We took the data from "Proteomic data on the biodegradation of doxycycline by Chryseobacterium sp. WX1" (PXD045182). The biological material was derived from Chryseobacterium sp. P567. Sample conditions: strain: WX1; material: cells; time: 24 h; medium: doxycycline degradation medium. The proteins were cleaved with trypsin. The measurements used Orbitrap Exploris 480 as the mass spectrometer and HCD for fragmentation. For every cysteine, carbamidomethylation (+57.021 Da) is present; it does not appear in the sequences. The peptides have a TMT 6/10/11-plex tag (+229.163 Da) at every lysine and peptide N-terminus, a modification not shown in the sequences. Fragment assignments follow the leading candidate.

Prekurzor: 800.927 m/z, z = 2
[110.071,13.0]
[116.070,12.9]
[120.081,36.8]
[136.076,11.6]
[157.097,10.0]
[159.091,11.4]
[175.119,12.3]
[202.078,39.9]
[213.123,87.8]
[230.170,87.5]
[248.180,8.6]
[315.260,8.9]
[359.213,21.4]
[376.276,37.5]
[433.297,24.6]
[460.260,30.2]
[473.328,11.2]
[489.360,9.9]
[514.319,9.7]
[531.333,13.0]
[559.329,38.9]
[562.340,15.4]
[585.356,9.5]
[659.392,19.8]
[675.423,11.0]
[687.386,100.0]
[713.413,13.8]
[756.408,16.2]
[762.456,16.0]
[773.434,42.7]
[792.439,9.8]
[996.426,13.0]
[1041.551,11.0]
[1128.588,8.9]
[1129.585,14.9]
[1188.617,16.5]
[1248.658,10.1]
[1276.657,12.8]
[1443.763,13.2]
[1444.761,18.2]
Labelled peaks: y1 at 116.070, y2 at 213.123, b3 at 514.319, b4 at 585.356, b5 at 713.413, b9 at 1128.588, imm. F at 120.081, intact tag at 230.170
Best candidate: GNIAQVDSNFIPP
Estimated confidence: 98%
Next best: n/a
Modifications: only the fixed ones
Calculated mass: 1599.8460 Da
Matched intensity: 29%
Bonds covered: 6 of 12
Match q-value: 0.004
Precursor neutral mass: 1599.839 Da
Peptide ends: one end was not made by the enzyme
Stretches of unproven order: G1-I3, V6-N9, F10-I11